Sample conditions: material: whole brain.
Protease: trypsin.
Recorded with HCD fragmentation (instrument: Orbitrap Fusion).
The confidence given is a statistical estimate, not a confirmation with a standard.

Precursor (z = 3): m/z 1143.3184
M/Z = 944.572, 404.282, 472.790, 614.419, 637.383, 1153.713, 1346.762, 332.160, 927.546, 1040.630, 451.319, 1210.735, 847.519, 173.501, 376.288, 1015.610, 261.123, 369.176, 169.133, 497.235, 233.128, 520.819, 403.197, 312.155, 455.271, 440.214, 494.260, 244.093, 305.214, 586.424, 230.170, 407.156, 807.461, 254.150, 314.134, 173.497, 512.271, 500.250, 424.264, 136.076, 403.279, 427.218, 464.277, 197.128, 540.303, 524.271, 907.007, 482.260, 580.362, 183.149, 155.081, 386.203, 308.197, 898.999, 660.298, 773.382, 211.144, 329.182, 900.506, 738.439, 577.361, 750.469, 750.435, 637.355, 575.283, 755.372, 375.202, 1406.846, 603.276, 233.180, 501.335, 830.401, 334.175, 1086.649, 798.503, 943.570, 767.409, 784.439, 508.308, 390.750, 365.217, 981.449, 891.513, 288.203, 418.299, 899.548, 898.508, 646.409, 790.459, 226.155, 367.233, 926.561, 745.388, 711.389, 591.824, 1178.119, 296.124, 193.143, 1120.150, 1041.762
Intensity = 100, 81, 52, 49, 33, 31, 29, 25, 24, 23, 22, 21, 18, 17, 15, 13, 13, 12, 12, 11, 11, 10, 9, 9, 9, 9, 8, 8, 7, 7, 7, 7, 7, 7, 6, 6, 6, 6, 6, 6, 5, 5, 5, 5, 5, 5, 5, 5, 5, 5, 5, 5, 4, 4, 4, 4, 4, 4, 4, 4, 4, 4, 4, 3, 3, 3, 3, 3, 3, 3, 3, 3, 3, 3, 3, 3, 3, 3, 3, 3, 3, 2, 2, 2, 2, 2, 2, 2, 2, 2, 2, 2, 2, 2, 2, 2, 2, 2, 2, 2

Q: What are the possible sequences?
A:
1) [TMTpro]-VPLPSEILGPVDQYLGVPYAAPPIGEK[TMTpro]	0.99

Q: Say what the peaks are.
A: {"Imm-Y": 136.076, "int GP": 155.081, "int PV-CO": 169.133, "int PL-CO": 183.149, "int PV": 197.128, "int PL": 211.144, "int PY-CO": 233.128, "int DQ": 244.093, "int GPV": 254.150, "int PY": 261.123, "int PSE-H2O": 296.124, "intact tag": 305.214, "int PLP": 308.197, "int PVD": 312.155, "int PSE": 314.134, "int PYA": 332.160, "int YLG": 334.175, "int PPIG": 365.217, "int LGPV": 367.233, "int GPVD": 369.176, "a1": 376.288, "int PYAA": 403.197, "b1": 404.282, "int DQY": 407.156, "y5^2": 424.264, "int LPSE": 427.218, "int PVDQ": 440.214, "y1": 451.319, "y6-NH3^2": 464.277, "y6^2": 472.790, "int PPIGE": 494.260, "int PYAAP": 500.250, "b2": 501.335, "y7^2": 508.308, "int PLPSE": 524.271, "int PSEIL": 540.303, "y2": 580.362, "a3": 586.424, "int PVDQY": 603.276, "b3": 614.419, "int PLPSEI": 637.355, "y3": 637.383, "y4": 750.469, "b5": 798.503, "y5": 847.519, "a6": 899.548, "y6-H2O": 926.561, "b6": 927.546, "y6": 944.572, "y7": 1015.610, "b7": 1040.630, "y8": 1086.649, "b8": 1153.713, "b9": 1210.735, "y10": 1346.762, "b11": 1406.846}

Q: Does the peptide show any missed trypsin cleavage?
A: None.